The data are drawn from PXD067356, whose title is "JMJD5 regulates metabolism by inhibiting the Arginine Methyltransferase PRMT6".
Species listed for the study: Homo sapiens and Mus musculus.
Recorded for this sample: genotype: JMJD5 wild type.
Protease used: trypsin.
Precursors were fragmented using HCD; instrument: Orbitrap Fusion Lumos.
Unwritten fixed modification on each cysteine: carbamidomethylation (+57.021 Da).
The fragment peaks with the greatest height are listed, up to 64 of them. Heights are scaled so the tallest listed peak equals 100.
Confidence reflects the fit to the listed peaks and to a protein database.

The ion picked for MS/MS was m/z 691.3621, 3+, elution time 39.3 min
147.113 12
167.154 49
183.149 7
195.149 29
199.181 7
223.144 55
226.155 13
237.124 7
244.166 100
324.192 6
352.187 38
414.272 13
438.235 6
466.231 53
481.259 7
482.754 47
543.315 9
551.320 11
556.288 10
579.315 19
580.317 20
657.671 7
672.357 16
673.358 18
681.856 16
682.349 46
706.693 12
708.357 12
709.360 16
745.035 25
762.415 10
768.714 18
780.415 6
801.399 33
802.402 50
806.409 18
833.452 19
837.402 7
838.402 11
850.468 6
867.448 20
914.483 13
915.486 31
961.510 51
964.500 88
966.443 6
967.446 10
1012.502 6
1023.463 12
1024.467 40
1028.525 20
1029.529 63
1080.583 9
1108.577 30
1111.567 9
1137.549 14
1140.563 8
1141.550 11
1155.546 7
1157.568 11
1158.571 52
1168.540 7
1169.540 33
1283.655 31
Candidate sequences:
1. TYERLVAQFPSSGRFWK [0.90]
Modifications: none | Elemental formula: C97H142N26O25 | Monoisotopic mass: 2071.0639 Da | Precursor error: +0.3 ppm | Share of listed intensity explained: 22% | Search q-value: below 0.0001 | Neutral mass: 2071.064 Da | Residues the ladder does not order: T1-V6, S12-W16
Assignments:
147.113 12 y1
167.154 49 ?
183.149 7 ?
195.149 29 ?
199.181 7 ?
223.144 55 ?
226.155 13 ?
237.124 7 a2
244.166 100 ?
324.192 6 ?
352.187 38 ?
414.272 13 ?
438.235 6 ?
466.231 53 ?
481.259 7 b8++
482.754 47 y8++
543.315 9 ?
551.320 11 ?
556.288 10 y9++
579.315 19 ?
580.317 20 ?
657.671 7 ?
672.357 16 ?
673.358 18 ?
681.856 16 ?
682.349 46 ?
706.693 12 ?
708.357 12 ?
709.360 16 ?
745.035 25 ?
762.415 10 b6
768.714 18 ?
780.415 6 y6
801.399 33 ?
802.402 50 ?
806.409 18 ?
833.452 19 b7
837.402 7 ?
838.402 11 ?
850.468 6 ?
867.448 20 y7
914.483 13 ?
915.486 31 ?
961.510 51 b8
964.500 88 y8
966.443 6 ?
967.446 10 ?
1012.502 6 ?
1023.463 12 ?
1024.467 40 ?
1028.525 20 ?
1029.529 63 ?
1080.583 9 a9
1108.577 30 b9
1111.567 9 y9
1137.549 14 ?
1140.563 8 ?
1141.550 11 ?
1155.546 7 ?
1157.568 11 ?
1158.571 52 ?
1168.540 7 ?
1169.540 33 ?
1283.655 31 ?